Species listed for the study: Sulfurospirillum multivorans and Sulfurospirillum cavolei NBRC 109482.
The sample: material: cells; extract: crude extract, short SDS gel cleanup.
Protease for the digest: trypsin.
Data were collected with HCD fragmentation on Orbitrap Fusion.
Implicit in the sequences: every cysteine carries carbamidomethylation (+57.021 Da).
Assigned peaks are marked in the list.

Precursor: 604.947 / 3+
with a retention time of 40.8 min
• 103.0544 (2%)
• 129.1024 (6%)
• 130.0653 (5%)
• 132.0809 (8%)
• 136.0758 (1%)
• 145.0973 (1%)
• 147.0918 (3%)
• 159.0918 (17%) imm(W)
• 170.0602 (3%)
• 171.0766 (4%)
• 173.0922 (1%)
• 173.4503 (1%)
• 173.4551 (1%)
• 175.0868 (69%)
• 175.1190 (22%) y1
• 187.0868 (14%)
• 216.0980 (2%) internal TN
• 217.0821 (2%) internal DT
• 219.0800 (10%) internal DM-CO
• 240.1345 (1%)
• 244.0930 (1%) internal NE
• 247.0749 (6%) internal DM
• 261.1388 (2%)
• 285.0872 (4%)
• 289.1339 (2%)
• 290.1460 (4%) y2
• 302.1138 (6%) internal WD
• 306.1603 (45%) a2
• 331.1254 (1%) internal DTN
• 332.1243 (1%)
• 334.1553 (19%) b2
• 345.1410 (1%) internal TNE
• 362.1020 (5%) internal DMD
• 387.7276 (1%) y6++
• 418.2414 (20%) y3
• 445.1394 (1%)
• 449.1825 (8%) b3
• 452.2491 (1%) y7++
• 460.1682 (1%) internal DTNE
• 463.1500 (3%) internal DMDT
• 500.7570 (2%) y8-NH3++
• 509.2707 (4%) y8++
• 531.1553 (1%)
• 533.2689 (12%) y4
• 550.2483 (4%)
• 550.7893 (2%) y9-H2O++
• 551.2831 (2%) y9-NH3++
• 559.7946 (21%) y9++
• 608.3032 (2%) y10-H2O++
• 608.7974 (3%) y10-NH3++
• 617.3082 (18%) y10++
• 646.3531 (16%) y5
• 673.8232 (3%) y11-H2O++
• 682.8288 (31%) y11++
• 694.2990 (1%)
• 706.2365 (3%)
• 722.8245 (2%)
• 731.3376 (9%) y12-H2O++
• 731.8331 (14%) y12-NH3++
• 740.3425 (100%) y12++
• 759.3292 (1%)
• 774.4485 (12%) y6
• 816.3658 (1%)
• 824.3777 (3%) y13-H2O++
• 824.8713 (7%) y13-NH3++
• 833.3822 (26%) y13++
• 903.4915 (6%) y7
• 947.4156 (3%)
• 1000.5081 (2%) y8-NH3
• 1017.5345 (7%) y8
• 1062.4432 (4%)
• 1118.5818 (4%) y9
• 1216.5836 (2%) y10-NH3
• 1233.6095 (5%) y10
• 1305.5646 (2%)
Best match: FWDMDTNEKLDKDR
Match confidence: 0.99
Monoisotopic mass: 1811.8148 Da; Share of listed intensity explained: 76%; Bonds covered: 13 of 13; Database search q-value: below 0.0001; Order not fixed by the main ion series: none